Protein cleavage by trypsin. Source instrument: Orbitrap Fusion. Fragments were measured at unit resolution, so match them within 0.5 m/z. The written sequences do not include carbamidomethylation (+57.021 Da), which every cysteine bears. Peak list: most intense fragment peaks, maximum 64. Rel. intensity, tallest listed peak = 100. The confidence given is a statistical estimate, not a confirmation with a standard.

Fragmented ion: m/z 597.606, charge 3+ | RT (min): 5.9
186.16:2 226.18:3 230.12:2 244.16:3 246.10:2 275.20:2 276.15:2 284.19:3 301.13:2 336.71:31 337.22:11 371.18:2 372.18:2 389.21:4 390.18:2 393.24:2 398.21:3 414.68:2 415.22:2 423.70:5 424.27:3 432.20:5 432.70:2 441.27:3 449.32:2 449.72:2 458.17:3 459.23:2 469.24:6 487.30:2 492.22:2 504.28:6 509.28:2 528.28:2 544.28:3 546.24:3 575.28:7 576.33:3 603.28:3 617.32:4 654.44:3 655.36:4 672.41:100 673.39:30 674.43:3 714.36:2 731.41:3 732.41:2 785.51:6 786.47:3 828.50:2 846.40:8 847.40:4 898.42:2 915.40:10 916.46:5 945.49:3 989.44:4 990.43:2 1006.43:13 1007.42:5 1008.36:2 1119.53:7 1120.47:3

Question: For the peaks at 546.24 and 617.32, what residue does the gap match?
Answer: The distance between the peaks is 71.08, which fits the residue mass of alanine (A), 71.04.

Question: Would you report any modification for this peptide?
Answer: The answer is no.

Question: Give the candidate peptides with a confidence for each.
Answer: DKAGSSANDCLPADNAGK
P(correct): 99%

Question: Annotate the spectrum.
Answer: 226.18: b2-H2O | 230.12: b5++ | 244.16: b2 | 336.71: y7++ | 389.21: y4 | 423.70: b9++ | 441.27: b5-H2O | 504.28: y5 | 546.24: b6 | 575.28: y6 | 617.32: b7 | 654.44: y7-H2O | 655.36: y7-NH3 | 672.41: y7 | 673.39: y7 iso1 | 731.41: b8 | 846.40: b9 | 847.40: b9 iso1 | 945.49: y9 | 989.44: b10-NH3 | 990.43: b10-NH3 iso1 | 1006.43: b10 | 1007.42: b10 iso1 | 1119.53: b11 | 1120.47: b11 iso1

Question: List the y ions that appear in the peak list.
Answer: y4, y5, y6, y7 and y9.

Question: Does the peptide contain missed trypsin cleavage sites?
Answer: Number missed: 1, directly after K2.

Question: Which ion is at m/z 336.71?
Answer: Peak m/z 336.71 -> y7++: the last 7 residues (PADNAGK), charge 2+.